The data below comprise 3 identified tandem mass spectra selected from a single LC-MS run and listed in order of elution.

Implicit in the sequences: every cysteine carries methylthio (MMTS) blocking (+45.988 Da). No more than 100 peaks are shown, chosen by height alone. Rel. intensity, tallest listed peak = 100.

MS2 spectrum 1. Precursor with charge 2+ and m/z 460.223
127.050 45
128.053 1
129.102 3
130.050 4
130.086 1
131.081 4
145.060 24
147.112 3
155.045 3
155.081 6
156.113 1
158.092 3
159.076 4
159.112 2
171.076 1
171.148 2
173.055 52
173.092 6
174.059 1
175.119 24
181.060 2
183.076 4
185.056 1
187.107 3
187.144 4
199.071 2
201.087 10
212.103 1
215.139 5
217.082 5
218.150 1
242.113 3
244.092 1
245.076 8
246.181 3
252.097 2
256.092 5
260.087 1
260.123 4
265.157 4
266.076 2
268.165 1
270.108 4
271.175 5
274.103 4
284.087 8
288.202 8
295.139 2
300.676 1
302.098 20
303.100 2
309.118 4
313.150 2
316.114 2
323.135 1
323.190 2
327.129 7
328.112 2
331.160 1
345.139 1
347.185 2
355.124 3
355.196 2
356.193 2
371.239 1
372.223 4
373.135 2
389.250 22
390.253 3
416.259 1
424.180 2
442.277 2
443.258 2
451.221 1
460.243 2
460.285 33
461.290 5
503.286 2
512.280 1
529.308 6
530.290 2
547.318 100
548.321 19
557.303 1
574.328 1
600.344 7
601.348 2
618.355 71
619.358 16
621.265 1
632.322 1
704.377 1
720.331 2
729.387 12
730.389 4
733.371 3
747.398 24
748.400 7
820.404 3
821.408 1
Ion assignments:
175.119: y1+ +R
288.202: y2+ +L
389.250: y3+ +T
547.318: y5+ +SA
618.355: y6+ +A
747.398: y7+ +E
173.055: b2+ +GD
302.098: b3+ +E
373.135: b4+ +A
158.092: y1-NH3+
271.175: y2-NH3+
371.239: y3-H2O+
372.223: y3-NH3+
442.277: y4-H2O+
443.258: y4-NH3+
529.308: y5-H2O+
530.290: y5-NH3+
265.157: y5-H2O++
600.344: y6-H2O+
300.676: y6-H2O++
729.387: y7-H2O+
155.045: b2-H2O+
284.087: b3-H2O+
355.124: b4-H2O+
145.060: a2+
274.103: a3+
345.139: a4+
451.221: precursor-H2O++
131.081: int. AS-CO
155.081: int. AT-H2O
159.076: int. AS
173.092: int. AT
183.076: int. EA-H2O
187.144: int. TL-CO
201.087: int. EA
215.139: int. TL
217.082: int. DE-CO
242.113: int. SAT-H2O
245.076: int. DE
260.123: int. SAT
316.114: int. DEA
331.160: int. ASAT
174.059: b2+ M+1
303.100: b3+ M+1
390.253: y3+ M+1
548.321: y5+ M+1
601.348: y6-H2O+ M+1
619.358: y6+ M+1
730.389: y7-H2O+ M+1
748.400: y7+ M+1
Interpretation: GDEASATLR
Assignment confidence: probable
Other contenders: none
Mods: none
Bonds covered: 6 of 8

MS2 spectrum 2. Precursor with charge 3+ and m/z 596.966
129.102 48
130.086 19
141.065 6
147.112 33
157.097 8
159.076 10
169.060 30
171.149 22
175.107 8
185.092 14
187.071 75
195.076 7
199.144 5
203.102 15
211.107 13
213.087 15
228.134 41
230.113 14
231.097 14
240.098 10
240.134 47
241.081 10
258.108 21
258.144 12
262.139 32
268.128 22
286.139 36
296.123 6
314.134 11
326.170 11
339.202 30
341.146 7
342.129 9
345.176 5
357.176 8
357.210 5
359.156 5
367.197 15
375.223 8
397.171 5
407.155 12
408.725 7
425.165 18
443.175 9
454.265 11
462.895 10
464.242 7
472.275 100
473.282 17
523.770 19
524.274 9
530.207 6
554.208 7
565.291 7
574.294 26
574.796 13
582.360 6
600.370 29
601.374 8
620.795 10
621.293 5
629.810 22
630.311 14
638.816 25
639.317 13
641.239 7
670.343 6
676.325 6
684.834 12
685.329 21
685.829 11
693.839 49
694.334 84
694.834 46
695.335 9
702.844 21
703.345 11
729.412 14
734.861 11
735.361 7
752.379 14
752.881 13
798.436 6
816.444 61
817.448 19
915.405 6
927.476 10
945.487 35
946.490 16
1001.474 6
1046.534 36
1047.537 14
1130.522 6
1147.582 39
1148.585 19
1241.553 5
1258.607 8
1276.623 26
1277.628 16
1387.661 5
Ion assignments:
147.112: y1+ +K
262.139: y2+ +D
375.223: y3+ +L
472.275: y4+ +P
600.370: y5+ +K
729.412: y6+ +E
816.444: y7+ +S
408.725: y7++
945.487: y8+ +E
1046.534: y9+ +T
523.770: y9++
1147.582: y10+ +T
574.294: y10++
1276.623: y11+ +E
638.816: y11++
702.844: y12++ +Q
752.379: y13++ +V
187.071: b2+ +EG
286.139: b3+ +V
129.102: y1-H2O+
130.086: y1-NH3+
357.210: y3-H2O+
454.265: y4-H2O+
582.360: y5-H2O+
798.436: y7-H2O+
927.476: y8-H2O+
464.242: y8-H2O++
565.291: y10-H2O++
1258.607: y11-H2O+
629.810: y11-H2O++
1387.661: y12-NH3+
693.839: y12-H2O++
694.334: y12-NH3++
169.060: b2-H2O+
268.128: b3-H2O+
367.197: b4-H2O+
159.076: a2+
258.144: a3+
157.097: int. GV
171.149: int. VV-CO
175.107: int. TT-CO
185.092: int. TT-H2O
199.144: int. VV
203.102: int. TT
213.087: int. ET-H2O
228.134: int. VQ
230.113: int. QE-CO
231.097: int. ET
240.098: int. QE-H2O
258.108: int. QE
326.170: int. PLD
341.146: int. QET-H2O
345.176: int. SEK
357.176: int. VQE
359.156: int. QET
473.282: y4+ M+1
524.274: y9++ M+1
574.796: y10++ M+1
601.374: y5+ M+1
630.311: y11-H2O++ M+1
639.317: y11++ M+1
694.834: y12-NH3++ M+1
695.335: y12-NH3++ M+2
703.345: y12++ M+1
752.881: y13++ M+1
817.448: y7+ M+1
946.490: y8+ M+1
1047.537: y9+ M+1
1148.585: y10+ M+1
1277.628: y11+ M+1
Interpretation: EGVVQETTESEKPLDK
Assignment confidence: secure
Other contenders: none
Mods: none
Bonds covered: 14 of 15

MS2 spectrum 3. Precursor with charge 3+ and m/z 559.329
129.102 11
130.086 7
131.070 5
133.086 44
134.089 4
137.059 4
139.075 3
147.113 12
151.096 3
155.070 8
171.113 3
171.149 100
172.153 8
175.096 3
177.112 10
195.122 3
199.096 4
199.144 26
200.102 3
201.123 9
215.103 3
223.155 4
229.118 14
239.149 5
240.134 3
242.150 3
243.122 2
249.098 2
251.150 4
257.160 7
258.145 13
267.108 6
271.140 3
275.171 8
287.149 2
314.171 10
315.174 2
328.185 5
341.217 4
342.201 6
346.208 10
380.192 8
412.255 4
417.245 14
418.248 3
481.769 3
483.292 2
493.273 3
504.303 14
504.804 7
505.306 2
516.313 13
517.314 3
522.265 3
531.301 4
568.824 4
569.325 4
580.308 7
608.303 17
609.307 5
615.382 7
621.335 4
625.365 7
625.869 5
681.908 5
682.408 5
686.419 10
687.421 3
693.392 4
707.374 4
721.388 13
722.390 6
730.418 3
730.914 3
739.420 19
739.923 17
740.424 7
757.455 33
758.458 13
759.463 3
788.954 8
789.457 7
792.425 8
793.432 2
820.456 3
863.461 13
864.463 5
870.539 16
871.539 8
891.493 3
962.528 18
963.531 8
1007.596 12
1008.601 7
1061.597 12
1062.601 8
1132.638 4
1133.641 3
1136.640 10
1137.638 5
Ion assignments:
147.113: y1+ +K
275.171: y2+ +Q
346.208: y3+ +A
417.245: y4+ +A
516.313: y5+ +V
615.382: y6+ +V
686.419: y7+ +A
757.455: y8+ +A
870.539: y9+ +I
1007.596: y10+ +H
504.303: y10++
1136.640: y11+ +E
568.824: y11++
625.365: y12++ +I
681.908: y13++ +L
739.420: y14++ +D
788.954: y15++ +V
199.144: b2+ +VV
314.171: b3+ +D
1061.597: b10+
531.301: b10++
129.102: y1-H2O+
130.086: y1-NH3+
257.160: y2-H2O+
258.145: y2-NH3+
730.418: y14-H2O++
730.914: y14-NH3++
171.149: a2+
171.113: int. AV
200.102: int. AQ
201.123: int. DL-CO
215.103: int. VD
223.155: int. HI-CO
229.118: int. DL
242.150: int. AAV
249.098: int. EH-H2O
251.150: int. HI
267.108: int. EH
271.140: int. AAQ
328.185: int. VDL
341.217: int. AAVV
342.201: int. DLI
380.192: int. IEH
493.273: int. LIEH
172.153: a2+ M+1
315.174: b3+ M+1
418.248: y4+ M+1
504.804: y10++ M+1
505.306: y10++ M+2
517.314: y5+ M+1
569.325: y11++ M+1
625.869: y12++ M+1
682.408: y13++ M+1
687.421: y7+ M+1
739.923: y14++ M+1
740.424: y14++ M+2
758.458: y8+ M+1
759.463: y8+ M+2
789.457: y15++ M+1
871.539: y9+ M+1
1008.601: y10+ M+1
1062.601: b10+ M+1
1137.638: y11+ M+1
Interpretation: VVDLIEHIAAVVAAQK
Assignment confidence: secure
Other contenders: none
Mods: none
Bonds covered: 15 of 15

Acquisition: Sample source (organism): Marchantia polymorpha. The enzyme used for digestion was trypsin. The fragmentation method was HCD, and the measurements were made on Orbitrap Exploris 480.